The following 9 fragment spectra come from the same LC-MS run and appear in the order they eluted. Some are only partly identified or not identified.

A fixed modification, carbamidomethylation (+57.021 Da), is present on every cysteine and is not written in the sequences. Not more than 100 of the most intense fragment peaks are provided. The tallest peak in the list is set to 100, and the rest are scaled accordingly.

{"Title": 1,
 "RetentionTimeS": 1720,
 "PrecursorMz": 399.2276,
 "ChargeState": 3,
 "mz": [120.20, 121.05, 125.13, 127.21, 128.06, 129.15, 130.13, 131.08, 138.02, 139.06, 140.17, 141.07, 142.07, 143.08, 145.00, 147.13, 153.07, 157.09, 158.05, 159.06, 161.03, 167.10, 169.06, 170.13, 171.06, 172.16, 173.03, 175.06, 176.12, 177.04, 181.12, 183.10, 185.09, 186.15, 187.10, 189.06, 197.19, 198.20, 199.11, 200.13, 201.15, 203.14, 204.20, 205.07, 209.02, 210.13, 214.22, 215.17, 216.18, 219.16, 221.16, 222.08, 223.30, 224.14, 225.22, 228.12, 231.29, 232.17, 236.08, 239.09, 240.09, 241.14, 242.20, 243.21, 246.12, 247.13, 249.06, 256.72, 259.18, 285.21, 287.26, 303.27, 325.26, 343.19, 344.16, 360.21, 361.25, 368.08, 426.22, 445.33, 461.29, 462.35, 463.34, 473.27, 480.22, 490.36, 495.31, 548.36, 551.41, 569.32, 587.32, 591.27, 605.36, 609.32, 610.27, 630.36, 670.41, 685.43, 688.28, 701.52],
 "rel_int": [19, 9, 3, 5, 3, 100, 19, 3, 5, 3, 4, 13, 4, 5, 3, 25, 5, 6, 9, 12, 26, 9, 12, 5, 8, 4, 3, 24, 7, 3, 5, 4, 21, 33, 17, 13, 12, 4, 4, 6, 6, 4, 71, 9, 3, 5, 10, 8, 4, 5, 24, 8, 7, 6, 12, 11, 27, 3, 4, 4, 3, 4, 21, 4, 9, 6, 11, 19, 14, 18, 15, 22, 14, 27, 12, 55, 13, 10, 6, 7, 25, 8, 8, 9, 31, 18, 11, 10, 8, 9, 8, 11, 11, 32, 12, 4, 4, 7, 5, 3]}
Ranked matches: {"KLTFTGSTGVGK": "99%"}
What each peak is: 120.20 is immonium F; 129.15 is y1-H2O; 147.13 is y1; 186.15 is y2-H2O; 204.20 is y2; 214.22 is a2; 225.22 is b2-NH3; 231.29 is y5^2; 242.20 is b2; 285.21 is y3-H2O; 303.27 is y3 or y7^2; 343.19 is b3 or y4-NH3; 360.21 is y4; 361.25 is y4 iso1; 461.29 is y5; 473.27 is b4-NH3; 490.36 is b4; 548.36 is y6; 605.36 is y7

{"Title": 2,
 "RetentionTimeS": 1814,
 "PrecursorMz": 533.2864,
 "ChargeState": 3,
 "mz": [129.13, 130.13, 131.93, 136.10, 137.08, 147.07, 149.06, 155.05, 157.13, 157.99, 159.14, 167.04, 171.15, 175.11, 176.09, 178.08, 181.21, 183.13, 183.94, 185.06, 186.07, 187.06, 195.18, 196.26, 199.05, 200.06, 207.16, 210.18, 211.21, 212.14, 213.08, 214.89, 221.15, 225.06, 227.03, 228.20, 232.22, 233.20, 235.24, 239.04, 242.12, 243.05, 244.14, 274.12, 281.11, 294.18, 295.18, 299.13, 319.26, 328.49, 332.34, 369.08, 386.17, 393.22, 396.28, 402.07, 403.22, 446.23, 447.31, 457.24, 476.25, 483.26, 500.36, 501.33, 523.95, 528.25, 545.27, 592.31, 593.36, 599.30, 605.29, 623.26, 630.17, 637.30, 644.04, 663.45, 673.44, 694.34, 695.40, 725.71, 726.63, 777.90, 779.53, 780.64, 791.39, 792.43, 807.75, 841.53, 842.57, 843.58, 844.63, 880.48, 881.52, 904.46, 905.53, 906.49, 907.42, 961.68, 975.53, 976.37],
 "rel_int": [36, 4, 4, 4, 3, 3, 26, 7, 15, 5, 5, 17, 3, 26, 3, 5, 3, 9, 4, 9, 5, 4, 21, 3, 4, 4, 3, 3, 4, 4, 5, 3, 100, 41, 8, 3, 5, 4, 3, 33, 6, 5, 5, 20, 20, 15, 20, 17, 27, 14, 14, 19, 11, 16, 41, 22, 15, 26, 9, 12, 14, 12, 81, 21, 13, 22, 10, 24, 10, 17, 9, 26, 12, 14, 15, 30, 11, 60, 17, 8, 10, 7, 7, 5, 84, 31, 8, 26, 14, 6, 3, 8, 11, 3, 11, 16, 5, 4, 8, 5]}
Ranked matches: {"HGVVTEALPGHPEVR": "99%"}
What each peak is: 157.13 is y1-H2O; 167.04 is a2; 175.11 is y1; 195.18 is b2; 274.12 is y2; 294.18 is b3; 319.26 is y5^2; 386.17 is y3-NH3; 393.22 is b4; 396.28 is y7^2; 403.22 is y3; 476.25 is b5-H2O; 483.26 is y4-NH3; 500.36 is y4; 501.33 is y4 iso1; 605.29 is b6-H2O; 623.26 is b6; 637.30 is y5; 694.34 is y6 or b7; 791.39 is y7; 792.43 is y7 iso1; 975.53 is y9; 976.37 is y9 iso1

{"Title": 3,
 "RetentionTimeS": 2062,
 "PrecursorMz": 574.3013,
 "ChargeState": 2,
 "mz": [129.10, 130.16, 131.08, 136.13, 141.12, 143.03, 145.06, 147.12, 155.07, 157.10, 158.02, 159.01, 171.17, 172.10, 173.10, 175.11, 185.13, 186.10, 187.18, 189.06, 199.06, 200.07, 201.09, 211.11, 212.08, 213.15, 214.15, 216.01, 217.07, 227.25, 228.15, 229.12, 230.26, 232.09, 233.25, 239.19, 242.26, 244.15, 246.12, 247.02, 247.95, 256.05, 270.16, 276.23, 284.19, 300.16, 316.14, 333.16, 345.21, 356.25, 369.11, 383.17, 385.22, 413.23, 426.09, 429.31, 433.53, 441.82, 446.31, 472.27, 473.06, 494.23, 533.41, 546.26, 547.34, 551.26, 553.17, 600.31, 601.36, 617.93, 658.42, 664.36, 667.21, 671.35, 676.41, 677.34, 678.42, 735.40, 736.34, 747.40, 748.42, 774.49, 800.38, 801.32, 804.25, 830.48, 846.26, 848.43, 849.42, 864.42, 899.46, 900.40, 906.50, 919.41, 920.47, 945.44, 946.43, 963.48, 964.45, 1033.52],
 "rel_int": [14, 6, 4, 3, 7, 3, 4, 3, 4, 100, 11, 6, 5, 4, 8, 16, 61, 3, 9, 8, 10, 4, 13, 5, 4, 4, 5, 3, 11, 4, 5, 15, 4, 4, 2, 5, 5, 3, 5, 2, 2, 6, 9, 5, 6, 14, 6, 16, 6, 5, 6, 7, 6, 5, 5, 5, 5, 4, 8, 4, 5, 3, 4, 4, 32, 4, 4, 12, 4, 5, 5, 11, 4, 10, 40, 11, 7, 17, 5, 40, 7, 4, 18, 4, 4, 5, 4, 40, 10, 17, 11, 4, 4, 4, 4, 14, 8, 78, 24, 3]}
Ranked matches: {"ALDTAETLGTR": "99%"}
What each peak is: 157.10 is a2; 175.11 is y1; 185.13 is b2; 276.23 is y2; 300.16 is b3; 316.14 is y3-NH3; 333.16 is y3; 383.17 is b4-H2O; 446.31 is y4; 472.27 is b5; 547.34 is y5; 658.42 is y6-H2O; 676.41 is y6; 677.34 is y6 iso1; 747.40 is y7; 748.42 is y7 iso1; 830.48 is y8-H2O; 848.43 is y8; 849.42 is y8 iso1; 945.44 is y9-H2O or a10; 963.48 is y9; 964.45 is y9 iso1

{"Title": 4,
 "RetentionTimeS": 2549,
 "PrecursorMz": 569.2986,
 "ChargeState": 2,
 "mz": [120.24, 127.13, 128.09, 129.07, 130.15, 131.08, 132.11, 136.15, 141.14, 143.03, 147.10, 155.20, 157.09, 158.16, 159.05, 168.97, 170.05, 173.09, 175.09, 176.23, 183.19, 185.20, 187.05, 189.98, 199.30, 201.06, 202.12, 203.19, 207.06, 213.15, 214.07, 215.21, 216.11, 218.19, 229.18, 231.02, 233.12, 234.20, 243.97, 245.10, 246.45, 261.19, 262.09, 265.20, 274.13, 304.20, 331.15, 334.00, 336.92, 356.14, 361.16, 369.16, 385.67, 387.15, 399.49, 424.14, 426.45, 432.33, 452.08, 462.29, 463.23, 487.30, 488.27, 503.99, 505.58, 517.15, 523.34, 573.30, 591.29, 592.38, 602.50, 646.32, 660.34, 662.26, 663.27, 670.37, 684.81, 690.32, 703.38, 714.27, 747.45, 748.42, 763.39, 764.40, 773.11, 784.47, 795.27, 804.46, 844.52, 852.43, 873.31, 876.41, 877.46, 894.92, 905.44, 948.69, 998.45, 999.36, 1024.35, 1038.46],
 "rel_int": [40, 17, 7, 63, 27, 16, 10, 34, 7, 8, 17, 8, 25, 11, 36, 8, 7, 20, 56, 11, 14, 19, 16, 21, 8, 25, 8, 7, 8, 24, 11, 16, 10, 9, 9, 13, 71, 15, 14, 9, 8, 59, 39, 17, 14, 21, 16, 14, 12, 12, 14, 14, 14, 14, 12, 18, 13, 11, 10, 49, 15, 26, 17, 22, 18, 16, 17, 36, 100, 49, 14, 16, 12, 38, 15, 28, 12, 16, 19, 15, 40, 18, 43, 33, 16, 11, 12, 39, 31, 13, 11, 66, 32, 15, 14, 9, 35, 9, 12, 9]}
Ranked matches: {"VSFTTDGGVVR": "90%"}
What each peak is: 120.24 is immonium F; 157.09 is y1-H2O; 159.05 is a2; 168.97 is b2-H2O; 175.09 is y1; 187.05 is b2; 274.13 is y2; 334.00 is b3; 487.30 is y5; 602.50 is y6; 690.32 is b7-H2O; 703.38 is y7; 804.46 is y8; 1038.46 is y10

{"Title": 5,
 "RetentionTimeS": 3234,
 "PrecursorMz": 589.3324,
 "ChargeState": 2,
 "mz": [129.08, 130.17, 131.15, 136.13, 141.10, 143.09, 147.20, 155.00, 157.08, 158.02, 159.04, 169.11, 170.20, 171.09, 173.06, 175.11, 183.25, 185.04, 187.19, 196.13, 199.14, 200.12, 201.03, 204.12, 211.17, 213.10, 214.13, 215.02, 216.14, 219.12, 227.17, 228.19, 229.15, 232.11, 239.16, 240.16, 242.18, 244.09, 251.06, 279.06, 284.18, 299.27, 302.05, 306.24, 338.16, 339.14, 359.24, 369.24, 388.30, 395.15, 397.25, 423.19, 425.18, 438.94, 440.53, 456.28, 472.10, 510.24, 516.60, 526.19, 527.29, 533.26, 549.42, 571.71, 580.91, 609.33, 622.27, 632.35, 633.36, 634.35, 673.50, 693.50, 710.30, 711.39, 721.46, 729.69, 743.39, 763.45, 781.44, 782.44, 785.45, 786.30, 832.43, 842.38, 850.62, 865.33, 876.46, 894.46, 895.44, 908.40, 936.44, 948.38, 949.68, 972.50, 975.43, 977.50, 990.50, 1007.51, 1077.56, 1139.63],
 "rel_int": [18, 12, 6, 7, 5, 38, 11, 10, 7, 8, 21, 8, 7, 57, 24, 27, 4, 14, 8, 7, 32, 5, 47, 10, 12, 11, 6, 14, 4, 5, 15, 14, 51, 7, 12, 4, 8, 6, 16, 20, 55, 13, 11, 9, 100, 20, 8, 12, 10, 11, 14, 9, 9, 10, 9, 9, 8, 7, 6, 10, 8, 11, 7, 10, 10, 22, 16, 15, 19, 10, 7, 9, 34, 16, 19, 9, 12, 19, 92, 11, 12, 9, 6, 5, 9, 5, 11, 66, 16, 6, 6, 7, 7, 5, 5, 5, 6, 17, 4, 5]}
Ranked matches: {"AVILATGVDYR": "99%"}
What each peak is: 136.13 is immonium Y; 143.09 is a2; 157.08 is y1-H2O; 158.02 is y1-NH3; 171.09 is b2; 175.11 is y1; 284.18 is b3; 338.16 is y2; 369.24 is a4; 397.25 is b4; 609.33 is y5; 710.30 is y6; 711.39 is y6 iso1; 781.44 is y7; 782.44 is y7 iso1; 876.46 is y8-H2O; 894.46 is y8; 895.44 is y8 iso1; 990.50 is y9-NH3; 1007.51 is y9

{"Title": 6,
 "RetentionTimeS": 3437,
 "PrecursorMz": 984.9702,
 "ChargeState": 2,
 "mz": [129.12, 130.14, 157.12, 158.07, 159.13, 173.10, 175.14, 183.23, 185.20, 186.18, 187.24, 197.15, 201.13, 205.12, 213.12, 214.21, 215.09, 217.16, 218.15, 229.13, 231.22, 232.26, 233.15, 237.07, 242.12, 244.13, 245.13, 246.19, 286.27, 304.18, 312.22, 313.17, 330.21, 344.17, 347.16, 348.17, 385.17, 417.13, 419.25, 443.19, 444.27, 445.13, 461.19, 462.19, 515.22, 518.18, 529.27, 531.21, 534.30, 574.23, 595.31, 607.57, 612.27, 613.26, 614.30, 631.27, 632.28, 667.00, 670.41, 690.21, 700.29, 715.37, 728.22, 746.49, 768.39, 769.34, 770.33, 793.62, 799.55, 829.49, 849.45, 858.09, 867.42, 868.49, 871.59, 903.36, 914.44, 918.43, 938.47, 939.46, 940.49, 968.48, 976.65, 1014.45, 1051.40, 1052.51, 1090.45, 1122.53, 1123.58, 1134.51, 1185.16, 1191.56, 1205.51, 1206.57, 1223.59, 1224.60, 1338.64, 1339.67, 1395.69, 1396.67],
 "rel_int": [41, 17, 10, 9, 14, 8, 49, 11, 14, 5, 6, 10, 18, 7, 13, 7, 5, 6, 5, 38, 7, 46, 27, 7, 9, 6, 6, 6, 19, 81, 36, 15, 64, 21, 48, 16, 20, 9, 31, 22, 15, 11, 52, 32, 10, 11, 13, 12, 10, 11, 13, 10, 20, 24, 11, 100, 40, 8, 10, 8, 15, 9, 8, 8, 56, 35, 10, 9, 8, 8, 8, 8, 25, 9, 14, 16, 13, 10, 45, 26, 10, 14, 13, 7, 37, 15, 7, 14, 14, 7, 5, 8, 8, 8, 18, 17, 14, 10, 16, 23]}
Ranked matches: {"VETMLGDTAIAVHPDDER": "99%"}
What each peak is: 157.12 is y1-H2O; 175.14 is y1; 201.13 is a2; 229.13 is b2; 304.18 is y2; 312.22 is b3-H2O; 330.21 is b3; 419.25 is y3; 443.19 is b4-H2O; 461.19 is b4; 534.30 is y4; 574.23 is b5; 613.26 is y5-H2O or b6-H2O; 631.27 is y5; 632.28 is y5 iso1; 728.22 is b7-H2O; 768.39 is y6; 769.34 is y6 iso1; 829.49 is b8-H2O; 849.45 is y7-H2O; 867.42 is y7; 868.49 is y7 iso1; 918.43 is b9; 938.47 is y8; 939.46 is y8 iso1; 1014.45 is b10-NH3; 1051.40 is y9; 1052.51 is y9 iso1; 1122.53 is y10; 1205.51 is y11-H2O; 1206.57 is y11-NH3; 1223.59 is y11; 1224.60 is y11 iso1; 1338.64 is y12 or b13; 1395.69 is y13

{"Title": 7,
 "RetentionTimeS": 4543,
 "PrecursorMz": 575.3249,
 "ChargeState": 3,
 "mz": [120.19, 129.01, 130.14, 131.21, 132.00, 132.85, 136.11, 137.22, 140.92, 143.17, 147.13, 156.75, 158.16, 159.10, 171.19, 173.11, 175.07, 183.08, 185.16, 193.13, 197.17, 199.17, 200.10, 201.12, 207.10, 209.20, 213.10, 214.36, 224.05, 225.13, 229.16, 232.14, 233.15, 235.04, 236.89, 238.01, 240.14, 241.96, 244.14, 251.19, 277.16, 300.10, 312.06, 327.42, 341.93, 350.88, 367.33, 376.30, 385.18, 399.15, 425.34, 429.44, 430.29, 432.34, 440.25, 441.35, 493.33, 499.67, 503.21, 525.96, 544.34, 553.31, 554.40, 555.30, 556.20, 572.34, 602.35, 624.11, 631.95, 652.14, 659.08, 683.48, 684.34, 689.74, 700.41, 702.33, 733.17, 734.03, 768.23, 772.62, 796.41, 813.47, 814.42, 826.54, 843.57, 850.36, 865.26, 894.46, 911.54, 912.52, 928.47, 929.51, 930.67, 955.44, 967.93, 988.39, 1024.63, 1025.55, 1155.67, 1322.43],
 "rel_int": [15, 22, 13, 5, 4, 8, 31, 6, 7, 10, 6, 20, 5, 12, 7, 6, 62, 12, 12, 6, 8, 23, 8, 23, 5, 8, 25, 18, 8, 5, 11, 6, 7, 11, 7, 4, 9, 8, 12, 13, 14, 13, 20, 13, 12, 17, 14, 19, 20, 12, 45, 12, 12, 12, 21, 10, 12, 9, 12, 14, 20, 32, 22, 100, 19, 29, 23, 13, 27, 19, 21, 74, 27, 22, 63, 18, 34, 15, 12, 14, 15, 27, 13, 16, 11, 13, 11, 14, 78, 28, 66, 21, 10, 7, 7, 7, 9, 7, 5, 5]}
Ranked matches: {"RLGLDQIDLFQLHR": "99%"}
What each peak is: 120.19 is immonium F; 129.01 is a1; 156.75 is y2^2; 158.16 is y1-NH3; 175.07 is y1; 213.10 is y3^2; 277.16 is y4^2; 312.06 is y2; 350.88 is y5^2; 425.34 is y3; 440.25 is b4; 553.31 is y4; 555.30 is b5; 556.20 is b5 iso1; 683.48 is b6; 684.34 is b6 iso1; 700.41 is y5; 796.41 is b7 or y6-NH3; 813.47 is y6; 814.42 is y6 iso1; 911.54 is b8; 912.52 is b8 iso1; 928.47 is y7; 929.51 is y7 iso1; 1024.63 is b9; 1025.55 is b9 iso1

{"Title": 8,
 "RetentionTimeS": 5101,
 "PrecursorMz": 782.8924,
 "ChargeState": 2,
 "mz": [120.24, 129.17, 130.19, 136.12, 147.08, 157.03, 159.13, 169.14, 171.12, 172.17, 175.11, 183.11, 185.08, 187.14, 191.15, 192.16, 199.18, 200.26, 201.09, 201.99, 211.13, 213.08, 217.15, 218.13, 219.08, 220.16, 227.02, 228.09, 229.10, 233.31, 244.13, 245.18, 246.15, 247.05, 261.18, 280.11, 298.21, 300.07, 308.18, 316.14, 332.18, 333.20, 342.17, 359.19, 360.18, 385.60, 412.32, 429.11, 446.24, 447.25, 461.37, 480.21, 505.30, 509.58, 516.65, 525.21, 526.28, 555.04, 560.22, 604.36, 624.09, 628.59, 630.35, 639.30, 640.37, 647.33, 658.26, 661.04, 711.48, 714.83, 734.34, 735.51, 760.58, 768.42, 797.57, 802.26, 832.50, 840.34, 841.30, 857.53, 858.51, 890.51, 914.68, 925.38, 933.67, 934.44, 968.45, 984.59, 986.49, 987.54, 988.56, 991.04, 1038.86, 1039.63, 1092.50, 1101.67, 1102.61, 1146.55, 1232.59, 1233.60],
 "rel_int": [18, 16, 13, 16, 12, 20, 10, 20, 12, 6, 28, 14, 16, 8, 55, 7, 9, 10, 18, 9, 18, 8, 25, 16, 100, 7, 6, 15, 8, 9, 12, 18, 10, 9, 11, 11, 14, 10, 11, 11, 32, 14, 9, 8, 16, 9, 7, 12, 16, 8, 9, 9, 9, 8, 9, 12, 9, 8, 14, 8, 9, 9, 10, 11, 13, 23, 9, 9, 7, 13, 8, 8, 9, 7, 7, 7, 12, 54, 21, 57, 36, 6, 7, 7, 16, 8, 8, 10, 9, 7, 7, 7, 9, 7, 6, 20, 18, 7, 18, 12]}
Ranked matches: {"SMDLETVTLEDALK": "50%"}
What each peak is: 129.17 is y1-H2O; 147.08 is y1; 191.15 is a2; 201.09 is b2-H2O; 219.08 is b2; 316.14 is b3-H2O; 429.11 is b4-H2O; 446.24 is y4

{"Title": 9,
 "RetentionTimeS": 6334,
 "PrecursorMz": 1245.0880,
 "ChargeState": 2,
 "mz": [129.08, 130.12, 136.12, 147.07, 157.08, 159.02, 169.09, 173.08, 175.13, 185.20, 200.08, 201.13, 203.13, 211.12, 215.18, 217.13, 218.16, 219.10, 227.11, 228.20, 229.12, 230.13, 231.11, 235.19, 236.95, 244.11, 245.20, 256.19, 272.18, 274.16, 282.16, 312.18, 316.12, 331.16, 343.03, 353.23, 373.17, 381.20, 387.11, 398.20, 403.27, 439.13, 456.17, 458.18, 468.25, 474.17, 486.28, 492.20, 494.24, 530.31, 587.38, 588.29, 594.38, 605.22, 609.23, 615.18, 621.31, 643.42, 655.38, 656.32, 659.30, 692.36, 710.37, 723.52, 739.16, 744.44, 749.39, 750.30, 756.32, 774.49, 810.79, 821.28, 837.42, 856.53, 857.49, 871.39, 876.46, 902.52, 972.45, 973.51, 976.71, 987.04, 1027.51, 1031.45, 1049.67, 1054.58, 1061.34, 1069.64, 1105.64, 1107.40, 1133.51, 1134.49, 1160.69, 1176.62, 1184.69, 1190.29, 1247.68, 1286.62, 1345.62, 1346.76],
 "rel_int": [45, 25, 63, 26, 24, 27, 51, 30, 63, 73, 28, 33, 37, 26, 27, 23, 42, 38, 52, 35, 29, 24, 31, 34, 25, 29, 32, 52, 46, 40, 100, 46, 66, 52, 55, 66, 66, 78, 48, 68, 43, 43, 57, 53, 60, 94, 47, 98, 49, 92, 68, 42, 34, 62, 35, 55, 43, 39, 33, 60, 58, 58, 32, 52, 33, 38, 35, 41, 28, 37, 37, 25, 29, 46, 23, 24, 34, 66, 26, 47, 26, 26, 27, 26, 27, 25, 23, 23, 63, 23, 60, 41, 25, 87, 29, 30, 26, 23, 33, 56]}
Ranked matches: {"SADSMIYSAAFVLCAGADEAQIAK": "99%"}
What each peak is: 129.08 is y1-H2O; 136.12 is immonium Y; 147.07 is y1; 159.02 is b2; 200.08 is y2-H2O; 218.16 is y2; 274.16 is b3; 331.16 is y3; 474.17 is b5-H2O; 492.20 is b5; 530.31 is y5; 605.22 is b6; 659.30 is y6; 750.30 is b7-H2O; 756.32 is y7-H2O; 774.49 is y7; 837.42 is b8-H2O; 902.52 is y9; 973.51 is y10; 1133.51 is y11; 1134.49 is y11 iso1; 1345.62 is y13

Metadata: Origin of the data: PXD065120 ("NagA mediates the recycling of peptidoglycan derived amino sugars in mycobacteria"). The sample was sourced from Mycolicibacterium smegmatis. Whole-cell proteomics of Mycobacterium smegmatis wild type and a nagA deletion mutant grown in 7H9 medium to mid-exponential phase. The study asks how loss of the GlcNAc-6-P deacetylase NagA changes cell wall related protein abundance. Experimental condition: material: whole cells; medium: Middlebrook 7H9; time: mid-exponential phase (OD600 0.8); genotype: nagA deletion mutant. Proteolysis was carried out with trypsin. Instrument = Orbitrap Fusion. MS2 resolution: low (0.5 m/z tolerance).